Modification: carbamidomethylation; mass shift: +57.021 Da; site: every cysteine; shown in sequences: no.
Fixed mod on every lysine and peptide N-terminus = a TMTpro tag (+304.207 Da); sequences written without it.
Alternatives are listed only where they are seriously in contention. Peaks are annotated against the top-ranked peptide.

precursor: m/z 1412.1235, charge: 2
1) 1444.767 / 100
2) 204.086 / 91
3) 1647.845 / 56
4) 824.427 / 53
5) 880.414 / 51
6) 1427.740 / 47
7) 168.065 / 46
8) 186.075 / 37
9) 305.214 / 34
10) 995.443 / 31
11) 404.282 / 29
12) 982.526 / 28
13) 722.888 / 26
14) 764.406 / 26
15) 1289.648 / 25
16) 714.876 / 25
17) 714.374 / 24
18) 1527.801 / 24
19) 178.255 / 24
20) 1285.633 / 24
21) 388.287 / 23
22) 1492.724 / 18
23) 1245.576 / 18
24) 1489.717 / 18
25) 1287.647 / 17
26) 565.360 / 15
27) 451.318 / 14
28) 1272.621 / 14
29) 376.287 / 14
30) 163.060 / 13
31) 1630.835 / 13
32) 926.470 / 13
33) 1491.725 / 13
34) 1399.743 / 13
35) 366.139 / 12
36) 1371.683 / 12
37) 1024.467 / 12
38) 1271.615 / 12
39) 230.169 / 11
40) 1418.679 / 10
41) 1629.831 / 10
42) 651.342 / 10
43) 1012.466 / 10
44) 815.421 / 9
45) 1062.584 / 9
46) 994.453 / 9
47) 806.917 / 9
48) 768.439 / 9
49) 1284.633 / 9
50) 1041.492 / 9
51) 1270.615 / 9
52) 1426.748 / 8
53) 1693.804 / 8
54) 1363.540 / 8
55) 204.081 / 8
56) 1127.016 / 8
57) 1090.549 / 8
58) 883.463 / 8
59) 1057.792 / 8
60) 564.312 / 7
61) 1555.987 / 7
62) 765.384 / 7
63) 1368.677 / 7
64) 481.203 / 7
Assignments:
- HexNAc-2H2O oxonium, 168.065
- HexNAc-H2O oxonium, 186.075
- HexNAc oxonium, 204.086
- tag ion, 305.214
- HexHexNAc oxonium, 366.139
- a1, 376.287
- b1, 404.282
- y1, 451.318
- b2, 564.312
- y2, 565.360
- b3, 651.342
- Y0^2, 722.888
- b4, 765.384
- Y1^2, 824.427
- b5, 880.414
- b6, 994.453
- y6-NH3, 1024.467
- y6, 1041.492
- Y0, 1444.767
- Y1, 1647.845
Peptide: VCSNDN[+1378.4757]K (probable, 90%)
Formula: C99[13C]14H189N15[15N]4O60S
Monoisotopic mass: 2822.2394 Da
Precursor error: -2.5 ppm
Matched intensity: 49%
Taxon: Homo sapiens
Precursor neutral mass: 2822.232 Da
Order not shown by the fragments: none

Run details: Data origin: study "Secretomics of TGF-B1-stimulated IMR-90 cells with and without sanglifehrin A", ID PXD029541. The biological material was derived from Homo sapiens. The sample: strain: IMR-90; material: lung fibroblast culture supernatant (secretome); method: TMT multiplexed, Orbitrap Fusion Lumos; extract: tryptic peptides. Proteolytic enzyme: trypsin.